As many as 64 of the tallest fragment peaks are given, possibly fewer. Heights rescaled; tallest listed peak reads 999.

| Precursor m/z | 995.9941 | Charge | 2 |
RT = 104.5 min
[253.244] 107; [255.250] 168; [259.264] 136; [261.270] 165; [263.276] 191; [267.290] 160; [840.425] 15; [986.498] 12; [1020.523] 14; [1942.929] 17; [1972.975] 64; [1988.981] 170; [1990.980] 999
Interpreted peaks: [(840.425, "b4"), (1020.523, "y6"), (1990.980, "precursor")]
ID: (+304.21)-C(+57.02)VFEMPNENDK(+304.21) (60%)
Neutral mass: 1989.974 Da

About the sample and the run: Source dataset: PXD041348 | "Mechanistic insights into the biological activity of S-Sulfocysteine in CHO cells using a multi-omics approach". Source organism: Cricetulus griseus. Conditions of this sample: run type: fraction series; strain: CHO-K1 GS; material: cells; extract: tryptic peptides, high pH reversed-phase fraction; fraction: fraction 3. Proteolytic enzyme: trypsin. Data acquired on timsTOF Pro.